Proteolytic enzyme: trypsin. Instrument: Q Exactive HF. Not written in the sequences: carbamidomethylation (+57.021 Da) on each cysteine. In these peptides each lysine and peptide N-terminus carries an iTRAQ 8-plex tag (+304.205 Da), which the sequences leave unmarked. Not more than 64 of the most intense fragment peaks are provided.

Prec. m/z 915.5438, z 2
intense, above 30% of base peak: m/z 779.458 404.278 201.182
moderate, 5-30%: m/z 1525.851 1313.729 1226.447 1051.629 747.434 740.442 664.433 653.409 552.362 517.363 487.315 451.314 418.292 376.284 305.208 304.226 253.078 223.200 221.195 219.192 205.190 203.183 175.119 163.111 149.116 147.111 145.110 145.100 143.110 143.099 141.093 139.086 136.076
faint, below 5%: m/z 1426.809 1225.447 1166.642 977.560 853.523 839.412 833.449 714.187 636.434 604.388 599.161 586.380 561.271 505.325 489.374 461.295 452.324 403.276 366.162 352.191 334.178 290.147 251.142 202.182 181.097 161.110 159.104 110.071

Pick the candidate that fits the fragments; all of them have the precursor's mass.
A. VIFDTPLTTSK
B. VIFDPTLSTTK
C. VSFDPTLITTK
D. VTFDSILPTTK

B. Matched b and y ions by option: 12 for A, 14 for B, 5 for C and 6 for D.

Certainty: firm, 99%
Peak identities: 305.208: cleaved tag | 376.284: a1 | 404.278: b1 | 451.314: y1 | 489.374: a2 | 517.363: b2 | 552.362: y2 | 636.434: a3 | 653.409: y3 | 664.433: b3 | 740.442: y4 | 779.458: b4 | 853.523: y5 | 977.560: b6 | 1051.629: y7 | 1166.642: y8 | 1313.729: y9 | 1426.809: y10